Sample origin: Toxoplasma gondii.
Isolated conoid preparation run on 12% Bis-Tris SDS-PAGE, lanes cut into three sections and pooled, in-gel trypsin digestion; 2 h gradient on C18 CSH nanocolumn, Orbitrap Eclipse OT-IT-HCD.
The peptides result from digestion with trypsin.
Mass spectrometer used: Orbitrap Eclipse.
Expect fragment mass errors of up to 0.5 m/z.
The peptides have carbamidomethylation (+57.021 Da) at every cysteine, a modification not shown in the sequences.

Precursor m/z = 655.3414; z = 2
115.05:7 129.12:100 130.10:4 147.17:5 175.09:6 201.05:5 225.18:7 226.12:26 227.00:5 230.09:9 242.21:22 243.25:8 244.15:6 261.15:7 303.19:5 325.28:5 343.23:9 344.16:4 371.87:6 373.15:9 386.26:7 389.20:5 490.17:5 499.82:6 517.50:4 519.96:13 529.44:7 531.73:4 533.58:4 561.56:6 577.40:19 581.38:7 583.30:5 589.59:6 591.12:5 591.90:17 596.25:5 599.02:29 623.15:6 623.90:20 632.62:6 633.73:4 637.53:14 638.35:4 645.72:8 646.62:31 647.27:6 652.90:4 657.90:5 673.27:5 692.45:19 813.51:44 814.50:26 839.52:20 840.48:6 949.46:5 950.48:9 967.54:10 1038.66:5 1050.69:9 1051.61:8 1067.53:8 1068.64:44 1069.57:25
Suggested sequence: LKTQFDSTQNK, probability 99%
Modified residues: none
Chemical formula: C56H92N16O20
Precursor mass error: +0.7 ppm
Backbone bonds with an ion: 9 of 10
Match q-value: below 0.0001
Protein match: Uncharacterized protein (TGME49_239300, S8GG84)
Protein positions: 369-379
Residues whose order the peaks leave open: S7-T8
Marked peaks: [(129.12, "y1-H2O"), (147.17, "y1"), (225.18, "b2-NH3"), (242.21, "b2"), (261.15, "y2"), (325.28, "b3-H2O"), (343.23, "b3"), (389.20, "y3"), (577.40, "y5"), (599.02, "y10++"), (646.62, "precursor-H2O++"), (692.45, "y6"), (839.52, "y7"), (840.48, "y7 iso1"), (949.46, "y8-H2O"), (950.48, "y8-NH3"), (967.54, "y8"), (1068.64, "y9"), (1069.57, "y9 iso1")]